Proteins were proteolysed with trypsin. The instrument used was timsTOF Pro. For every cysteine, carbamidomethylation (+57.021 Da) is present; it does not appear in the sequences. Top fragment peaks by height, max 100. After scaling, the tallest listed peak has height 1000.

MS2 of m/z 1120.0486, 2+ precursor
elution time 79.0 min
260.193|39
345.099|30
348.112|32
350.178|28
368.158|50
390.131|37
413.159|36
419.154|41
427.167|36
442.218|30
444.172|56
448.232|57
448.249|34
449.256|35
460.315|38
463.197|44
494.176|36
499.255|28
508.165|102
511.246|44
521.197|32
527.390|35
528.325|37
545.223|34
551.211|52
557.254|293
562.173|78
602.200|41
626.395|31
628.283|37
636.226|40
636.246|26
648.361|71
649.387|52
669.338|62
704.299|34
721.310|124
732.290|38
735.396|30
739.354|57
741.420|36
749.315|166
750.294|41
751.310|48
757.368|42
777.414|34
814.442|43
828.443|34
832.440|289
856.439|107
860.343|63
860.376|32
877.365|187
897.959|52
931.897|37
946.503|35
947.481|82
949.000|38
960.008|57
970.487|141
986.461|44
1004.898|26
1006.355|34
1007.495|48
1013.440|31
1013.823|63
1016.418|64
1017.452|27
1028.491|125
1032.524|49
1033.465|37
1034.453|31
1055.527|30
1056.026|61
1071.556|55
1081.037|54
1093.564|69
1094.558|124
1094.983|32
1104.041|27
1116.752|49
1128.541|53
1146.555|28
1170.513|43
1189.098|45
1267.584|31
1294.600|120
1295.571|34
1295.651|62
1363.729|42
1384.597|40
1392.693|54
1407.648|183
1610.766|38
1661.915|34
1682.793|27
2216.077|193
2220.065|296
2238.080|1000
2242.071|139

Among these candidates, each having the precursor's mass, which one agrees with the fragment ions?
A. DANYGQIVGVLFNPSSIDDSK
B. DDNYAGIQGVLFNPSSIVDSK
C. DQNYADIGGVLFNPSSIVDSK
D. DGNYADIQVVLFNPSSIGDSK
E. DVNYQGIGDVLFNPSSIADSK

It is B, DDNYAGIQGVLFNPSSIVDSK.

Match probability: 99%
Assigned peaks: {"345.099": "b3", "448.232": "y4", "508.165": "b4", "562.173": "b5-17", "636.226": "b6", "648.361": "y6", "732.290": "b7-17", "735.396": "y7", "749.315": "b7", "814.442": "y8-18", "832.440": "y8", "860.343": "b8-17", "877.365": "b8", "946.503": "y9", "1016.418": "b10-17", "1033.465": "b10", "1093.564": "y10", "1128.541": "b11-18", "1146.555": "b11", "1407.648": "b13"}
Probable co-eluting peptide: DGGDVISLVNPDDYEGMTVLK (2+, m/z 1119.03): b5 444.172, y4 460.315, b9 856.439, b10 970.487, y11 1267.584